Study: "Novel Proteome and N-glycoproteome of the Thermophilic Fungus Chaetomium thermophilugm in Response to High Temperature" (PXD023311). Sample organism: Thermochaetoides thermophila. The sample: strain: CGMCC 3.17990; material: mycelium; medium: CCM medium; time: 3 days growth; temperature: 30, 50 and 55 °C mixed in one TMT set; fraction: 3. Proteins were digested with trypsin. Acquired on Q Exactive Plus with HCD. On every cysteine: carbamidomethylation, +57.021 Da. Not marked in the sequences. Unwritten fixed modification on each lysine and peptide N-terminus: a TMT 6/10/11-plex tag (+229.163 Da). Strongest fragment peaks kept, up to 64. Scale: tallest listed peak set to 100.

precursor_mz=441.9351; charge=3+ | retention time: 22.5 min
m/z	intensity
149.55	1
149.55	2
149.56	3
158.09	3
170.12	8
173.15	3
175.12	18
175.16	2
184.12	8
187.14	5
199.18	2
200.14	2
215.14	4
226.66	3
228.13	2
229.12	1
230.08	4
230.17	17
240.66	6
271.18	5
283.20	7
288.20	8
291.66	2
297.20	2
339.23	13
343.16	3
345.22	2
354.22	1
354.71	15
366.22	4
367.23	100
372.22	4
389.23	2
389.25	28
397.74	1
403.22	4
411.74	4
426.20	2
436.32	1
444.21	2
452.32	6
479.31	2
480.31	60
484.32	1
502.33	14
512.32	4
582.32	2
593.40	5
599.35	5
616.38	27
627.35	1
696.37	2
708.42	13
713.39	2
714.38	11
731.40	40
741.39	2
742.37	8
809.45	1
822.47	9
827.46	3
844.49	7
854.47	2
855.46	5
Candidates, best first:
1. HLLDNLTLR 0.99
Modified residues: only the fixed ones
Chemical formula: C56[13C]4H103N16[15N]O16
Cleavages seen: 8 of 8
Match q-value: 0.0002
Species: Chaetomium thermophilum
Observed mass: 1322.783 Da
Residues the ladder does not order: none
Assignments:
| m/z | ion |
|---|---|
| 367.23 | b1 |
| 480.31 | b2 |
| 731.40 | y6 |
| 389.25 | y3 |
| 616.38 | y5 |
| 175.12 | y1 |
| 230.17 | intact tag |
| 354.71 | b4 2+ |
| 502.33 | y4 |
| 339.23 | a1 |
| 708.42 | b4 |
| 714.38 | y6-NH3 |
| 822.47 | b5 |
| 288.20 | y2 |
| 184.12 | b1 2+ |
| 844.49 | y7 |
| 452.32 | a2 |
| 240.66 | b2 2+ |
| 593.40 | b3 |
| 271.18 | y2-NH3 |
| 599.35 | y5-NH3 |
| 187.14 | int LT-CO |
| 230.08 | int DN |
| 411.74 | b5 2+ |
| 403.22 | b5-NH3 2+ |
| 215.14 | int LT |
| 372.22 | y3-NH3 |
| 827.46 | y7-NH3 |
| 343.16 | int LDN |
| 158.09 | y1-NH3 |
| 713.39 | y6-H2O |
| 200.14 | int NL-CO |
| 297.20 | b3 2+ |
| 228.13 | int NL |
| 444.21 | int DNLT |
| 229.12 | int LD |
| 484.32 | y4-H2O |